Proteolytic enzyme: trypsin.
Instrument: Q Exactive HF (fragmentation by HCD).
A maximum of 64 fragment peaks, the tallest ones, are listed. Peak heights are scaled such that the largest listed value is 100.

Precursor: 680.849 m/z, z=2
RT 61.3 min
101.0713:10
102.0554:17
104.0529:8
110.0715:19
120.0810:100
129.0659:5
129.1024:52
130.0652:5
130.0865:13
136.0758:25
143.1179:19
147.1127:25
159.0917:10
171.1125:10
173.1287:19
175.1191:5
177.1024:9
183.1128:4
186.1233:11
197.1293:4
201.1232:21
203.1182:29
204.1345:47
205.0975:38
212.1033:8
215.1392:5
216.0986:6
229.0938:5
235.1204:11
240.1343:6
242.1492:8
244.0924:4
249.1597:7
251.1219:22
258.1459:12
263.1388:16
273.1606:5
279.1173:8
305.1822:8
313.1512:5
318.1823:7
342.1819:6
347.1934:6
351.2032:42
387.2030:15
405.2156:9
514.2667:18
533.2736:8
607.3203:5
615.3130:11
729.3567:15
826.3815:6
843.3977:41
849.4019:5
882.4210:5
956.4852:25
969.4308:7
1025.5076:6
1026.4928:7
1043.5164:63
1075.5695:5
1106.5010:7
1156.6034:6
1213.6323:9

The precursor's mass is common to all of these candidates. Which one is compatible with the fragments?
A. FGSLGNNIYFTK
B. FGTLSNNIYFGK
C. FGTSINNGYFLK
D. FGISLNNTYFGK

D
Matches among the b and y ions: 7 for A, 8 for B, 5 for C and 15 for D.

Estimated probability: 0.99
Fragment ions: y1 (147.1127) | y2 (204.1345) | y3 (351.2032) | y4 (514.2667) | y5 (615.3130) | y6 (729.3567) | y7 (843.3977) | y8 (956.4852) | y9 (1043.5164) | y10 (1156.6034) | y11 (1213.6323) | y11^2 (607.3203) | b2 (205.0975) | b3 (318.1823) | b4 (405.2156) | y1-H2O (129.1024) | y1-NH3 (130.0865) | y2-H2O (186.1233) | y7-NH3 (826.3815) | y9-H2O (1025.5076) | y9-NH3 (1026.4928) | b4-H2O (387.2030) | a2 (177.1024) | int GI-CO (143.1179) | int GI (171.1125) | int IS-CO (173.1287) | int IS-H2O (183.1128) | int IS (201.1232) | int NT (216.0986) | int NN (229.0938) | int GIS-H2O (240.1343) | int GIS (258.1459) | imm F (120.0810) | imm Y (136.0758)